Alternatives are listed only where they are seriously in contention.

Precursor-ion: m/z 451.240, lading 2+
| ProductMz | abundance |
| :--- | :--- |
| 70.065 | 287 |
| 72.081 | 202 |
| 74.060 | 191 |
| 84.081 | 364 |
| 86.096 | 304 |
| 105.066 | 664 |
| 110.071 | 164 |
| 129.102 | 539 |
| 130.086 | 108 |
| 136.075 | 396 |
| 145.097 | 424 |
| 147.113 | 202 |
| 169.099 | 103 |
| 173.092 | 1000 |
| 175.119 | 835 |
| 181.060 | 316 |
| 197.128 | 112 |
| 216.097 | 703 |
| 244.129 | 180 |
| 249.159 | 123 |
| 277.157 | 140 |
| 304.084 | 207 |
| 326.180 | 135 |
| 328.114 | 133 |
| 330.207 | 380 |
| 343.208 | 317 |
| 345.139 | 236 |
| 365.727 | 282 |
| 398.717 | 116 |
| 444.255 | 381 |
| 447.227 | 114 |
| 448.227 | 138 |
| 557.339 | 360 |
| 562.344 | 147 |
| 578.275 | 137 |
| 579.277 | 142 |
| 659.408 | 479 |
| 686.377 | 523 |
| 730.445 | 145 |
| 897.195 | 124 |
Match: SQEITPAR
How sure: 99%
Mods: none | Formula: C37H64N12O14 | Explained intensity: 38%
What each peak is: 70.065 (P immonium); 74.060 (T immonium); 86.096 (L/I immonium); 175.119 (y(1)); 216.097 (b(2)); 326.180 (y(3)-NH3); 328.114 (b(3)-NH3); 343.208 (y(3)); 345.139 (b(3)); 398.717 (y(7)-H2O++); 444.255 (y(4)); 557.339 (y(5)); 686.377 (y(6))

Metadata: Sample: Maribacter sp. MAR_2009_72. Conditions of this sample: strain: MAR_2009_72 (DSM 29384); material: cells; medium: HaHa_100V with 0.3 g/L casamino acids; treatment: galactose; dose: 2 g/L; time: harvest at OD600 0.25. The sample was digested using trypsin. Acquisition details: instrument Q Exactive HF, fragmentation HCD.